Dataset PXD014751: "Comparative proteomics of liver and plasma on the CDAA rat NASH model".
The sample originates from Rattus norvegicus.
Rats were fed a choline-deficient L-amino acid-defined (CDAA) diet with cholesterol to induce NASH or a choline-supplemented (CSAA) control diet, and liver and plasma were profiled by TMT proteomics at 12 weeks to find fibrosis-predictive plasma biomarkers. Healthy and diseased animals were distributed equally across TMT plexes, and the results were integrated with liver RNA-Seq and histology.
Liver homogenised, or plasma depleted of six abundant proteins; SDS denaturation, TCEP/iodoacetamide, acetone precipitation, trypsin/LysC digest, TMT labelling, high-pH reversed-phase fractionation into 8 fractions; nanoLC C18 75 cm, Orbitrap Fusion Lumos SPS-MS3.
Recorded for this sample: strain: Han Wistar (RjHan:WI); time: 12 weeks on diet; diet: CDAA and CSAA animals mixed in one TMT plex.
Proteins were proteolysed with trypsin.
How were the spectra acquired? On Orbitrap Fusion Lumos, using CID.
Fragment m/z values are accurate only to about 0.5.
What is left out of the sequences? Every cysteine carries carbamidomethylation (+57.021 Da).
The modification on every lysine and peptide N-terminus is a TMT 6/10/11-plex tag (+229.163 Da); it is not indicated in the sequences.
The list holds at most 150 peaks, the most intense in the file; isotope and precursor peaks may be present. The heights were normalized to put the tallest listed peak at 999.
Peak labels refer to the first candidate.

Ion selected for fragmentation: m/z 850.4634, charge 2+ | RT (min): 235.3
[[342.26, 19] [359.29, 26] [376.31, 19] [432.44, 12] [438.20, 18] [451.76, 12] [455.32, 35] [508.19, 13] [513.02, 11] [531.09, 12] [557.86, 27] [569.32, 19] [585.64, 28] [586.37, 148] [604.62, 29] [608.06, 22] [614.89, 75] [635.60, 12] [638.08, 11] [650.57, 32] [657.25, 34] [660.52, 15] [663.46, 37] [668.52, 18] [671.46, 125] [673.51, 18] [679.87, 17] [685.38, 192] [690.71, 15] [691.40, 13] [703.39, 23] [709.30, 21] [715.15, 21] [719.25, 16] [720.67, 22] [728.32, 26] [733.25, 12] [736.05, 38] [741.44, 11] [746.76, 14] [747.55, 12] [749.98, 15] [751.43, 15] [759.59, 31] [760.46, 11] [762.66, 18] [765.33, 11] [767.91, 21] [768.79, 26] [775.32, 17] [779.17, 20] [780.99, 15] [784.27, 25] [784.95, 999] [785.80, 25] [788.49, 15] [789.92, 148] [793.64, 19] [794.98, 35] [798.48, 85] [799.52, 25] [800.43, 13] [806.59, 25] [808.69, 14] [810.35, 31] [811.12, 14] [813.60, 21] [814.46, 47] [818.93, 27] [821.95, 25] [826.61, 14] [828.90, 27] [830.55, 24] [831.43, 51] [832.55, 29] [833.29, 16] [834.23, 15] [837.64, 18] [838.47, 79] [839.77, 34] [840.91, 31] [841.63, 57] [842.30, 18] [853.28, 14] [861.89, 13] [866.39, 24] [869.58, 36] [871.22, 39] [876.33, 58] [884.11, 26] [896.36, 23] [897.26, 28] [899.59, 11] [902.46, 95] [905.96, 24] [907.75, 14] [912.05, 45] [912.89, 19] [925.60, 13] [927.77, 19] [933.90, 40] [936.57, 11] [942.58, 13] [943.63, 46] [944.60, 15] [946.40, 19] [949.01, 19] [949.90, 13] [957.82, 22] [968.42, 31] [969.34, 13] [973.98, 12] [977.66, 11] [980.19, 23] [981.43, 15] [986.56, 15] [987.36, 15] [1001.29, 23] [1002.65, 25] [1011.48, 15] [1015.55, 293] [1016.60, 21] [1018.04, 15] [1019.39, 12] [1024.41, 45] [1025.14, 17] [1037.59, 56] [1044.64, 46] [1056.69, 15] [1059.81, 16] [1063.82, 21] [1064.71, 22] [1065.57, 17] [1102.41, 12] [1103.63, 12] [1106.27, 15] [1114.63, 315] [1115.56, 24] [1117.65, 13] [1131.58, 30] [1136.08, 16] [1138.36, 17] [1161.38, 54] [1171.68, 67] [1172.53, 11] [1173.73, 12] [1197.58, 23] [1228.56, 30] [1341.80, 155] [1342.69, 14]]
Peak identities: 359.29 [y3 +NLL], 586.37 [y6 +GGI], 685.38 [y7 +V], 798.48 [y8 +I], 869.58 [y9 +A], 1037.59 [y11 +PA], 663.46 [b4], 831.43 [b6 +PA], 902.46 [b7 +A], 1015.55 [b8 +I], 1114.63 [b9 +V], 1171.68 [b10 +G], 1228.56 [b11 +G], 1341.80 [b12 +I], 455.32 [y4-NH3], 799.52 [y8 isotope], 832.55 [b6 isotope], 1016.60 [b8 isotope], 1115.56 [b9 isotope], 1172.53 [b10 isotope], 1342.69 [b12 isotope]
Possible peptides:
1. SGECPAAIVGGINLL (99%)
Calculated monoisotopic mass: 1698.9177 Da
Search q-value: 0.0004
Species: Rattus norvegicus
Observed mass: 1698.912 Da